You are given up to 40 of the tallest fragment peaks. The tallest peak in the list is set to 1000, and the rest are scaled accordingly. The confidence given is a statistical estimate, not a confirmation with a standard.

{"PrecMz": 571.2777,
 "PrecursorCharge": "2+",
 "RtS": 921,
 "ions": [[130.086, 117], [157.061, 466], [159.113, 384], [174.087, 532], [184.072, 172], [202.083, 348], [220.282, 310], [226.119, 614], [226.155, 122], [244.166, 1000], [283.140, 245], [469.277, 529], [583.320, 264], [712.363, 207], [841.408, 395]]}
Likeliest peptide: NSVEENPQPK
Estimated confidence: 99%
Calculated monoisotopic mass: 1140.5411 Da | Precursor mass error: -0.2 ppm | Bond coverage: 6 of 9
Fragment assignments: 130.086 = y1-NH3; 174.087 = a2; 184.072 = b2-H2O; 202.083 = b2; 226.119 = internal-PQ; 226.155 = y2-H2O; 244.166 = y2; 283.140 = b3-H2O; 469.277 = y4; 583.320 = y5; 712.363 = y6; 841.408 = y7

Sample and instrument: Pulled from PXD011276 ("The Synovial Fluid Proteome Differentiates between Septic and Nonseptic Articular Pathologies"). The specimen is from Equus caballus. Sample conditions: material: synovial fluid; health: healthy; collection: post mortem, abattoir; extract: ProteoMiner low-abundance protein enrichment, on-bead tryptic digest. The proteins had been digested by trypsin. The peptides were measured on Q Exactive.